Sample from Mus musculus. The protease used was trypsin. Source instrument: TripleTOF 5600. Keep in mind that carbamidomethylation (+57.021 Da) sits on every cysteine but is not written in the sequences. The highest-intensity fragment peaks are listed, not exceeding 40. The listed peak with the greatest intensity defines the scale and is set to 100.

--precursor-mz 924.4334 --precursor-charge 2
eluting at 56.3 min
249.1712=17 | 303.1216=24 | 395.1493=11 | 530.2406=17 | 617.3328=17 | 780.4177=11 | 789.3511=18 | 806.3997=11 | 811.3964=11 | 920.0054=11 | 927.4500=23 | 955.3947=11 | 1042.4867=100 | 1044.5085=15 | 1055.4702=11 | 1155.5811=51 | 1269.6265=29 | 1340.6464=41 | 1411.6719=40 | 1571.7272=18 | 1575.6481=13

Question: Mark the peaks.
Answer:
617.3328: y5
927.4500: y7
1042.4867: y8
1155.5811: y9
1269.6265: y10
1340.6464: y11
1411.6719: y12
1571.7272: y13
806.3997: b7
789.3511: b7-NH3

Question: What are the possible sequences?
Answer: YLCAANIDFYNQLDK - high

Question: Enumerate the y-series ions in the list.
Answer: y5, y7, y8, y9, y10, y11, y12 and y13.

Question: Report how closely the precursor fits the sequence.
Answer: Compared with the calculated m/z (924.4353), the error amounts to -2.0 ppm.

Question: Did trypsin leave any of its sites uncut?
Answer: Missed sites: 0.

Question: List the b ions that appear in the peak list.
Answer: b7.